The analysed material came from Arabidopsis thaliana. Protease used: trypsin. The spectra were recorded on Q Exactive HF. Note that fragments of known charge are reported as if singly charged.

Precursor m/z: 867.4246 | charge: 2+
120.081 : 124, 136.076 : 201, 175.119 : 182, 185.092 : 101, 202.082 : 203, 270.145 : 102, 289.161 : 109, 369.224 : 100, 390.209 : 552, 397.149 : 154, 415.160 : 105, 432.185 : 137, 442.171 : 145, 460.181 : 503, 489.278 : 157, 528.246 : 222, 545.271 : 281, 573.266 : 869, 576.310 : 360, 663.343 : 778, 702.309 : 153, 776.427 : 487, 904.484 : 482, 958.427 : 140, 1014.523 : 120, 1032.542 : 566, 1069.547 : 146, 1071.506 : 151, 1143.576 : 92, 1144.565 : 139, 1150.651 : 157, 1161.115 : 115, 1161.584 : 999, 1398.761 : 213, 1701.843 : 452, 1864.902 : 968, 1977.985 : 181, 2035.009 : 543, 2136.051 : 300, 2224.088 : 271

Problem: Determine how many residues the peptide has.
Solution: 15 residues.

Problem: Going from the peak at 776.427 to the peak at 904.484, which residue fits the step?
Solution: A difference of 128.057 is observed; it matches glutamine (Q), residue mass 128.059.

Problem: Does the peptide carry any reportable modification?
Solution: Yes, it is modified: cyclisation to pyroglutamate on the N-terminus.

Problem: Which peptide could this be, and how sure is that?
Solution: {"(-17.03)-QFSNIEQQLSSVTNR": "high, 99%"}

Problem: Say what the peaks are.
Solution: 120.081 immonium F; 175.119 y1+; 202.082 int SN; 289.161 y2+; 390.209 y3+; 432.185 a4+; 442.171 b4-H2O+; 460.181 b4+; 489.278 y4+; 545.271 a5+; 573.266 b5+; 576.310 y5+; 663.343 y6+; 702.309 b6+; 776.427 y7+; 904.484 y8+; 958.427 b8+; 1032.542 y9+; 1071.506 b9+; 1143.576 y10-H2O+; 1144.565 y10-NH3+; 1161.584 y10+